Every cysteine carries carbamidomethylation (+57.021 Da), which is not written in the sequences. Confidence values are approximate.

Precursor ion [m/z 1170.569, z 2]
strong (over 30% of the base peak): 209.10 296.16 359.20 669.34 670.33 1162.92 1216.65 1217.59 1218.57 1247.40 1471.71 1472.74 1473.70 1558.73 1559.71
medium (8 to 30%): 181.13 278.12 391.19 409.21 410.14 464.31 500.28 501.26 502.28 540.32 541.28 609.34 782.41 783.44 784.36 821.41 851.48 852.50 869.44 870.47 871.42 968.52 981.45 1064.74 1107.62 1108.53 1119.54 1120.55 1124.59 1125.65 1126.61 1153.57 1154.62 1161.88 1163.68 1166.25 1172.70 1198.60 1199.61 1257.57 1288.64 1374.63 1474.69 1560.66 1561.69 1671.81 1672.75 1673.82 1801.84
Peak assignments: 181.13 (a2), 209.10 (b2), 278.12 (b3-H2O), 296.16 (b3), 359.20 (y3), 391.19 (b4-H2O), 409.21 (b4), 540.32 (b5), 669.34 (b6), 782.41 (b7), 821.41 (y7), 851.48 (b8-H2O), 852.50 (b8-H2O isotope), 869.44 (b8), 1119.54 (y11), 1124.59 (b11), 1161.88 (p-H2O 2+), 1198.60 (y12-H2O), 1199.61 (y12-NH3), 1216.65 (y12), 1374.63 (y14), 1471.71 (y15), 1558.73 (y16), 1671.81 (y17)
Match: AHSLMELSPSAPPGGSPHLDSSR[Label:13C(6)15N(4)]
ID confidence: 99%
Explained intensity: 39%; Bond coverage: 12 of 22; Precursor neutral mass: 2339.123 Da

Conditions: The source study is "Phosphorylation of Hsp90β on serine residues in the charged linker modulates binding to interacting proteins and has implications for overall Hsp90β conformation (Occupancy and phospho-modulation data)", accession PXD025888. Species of origin: Homo sapiens. The data come from Orbitrap Fusion. Fragment tolerance: 0.5 m/z.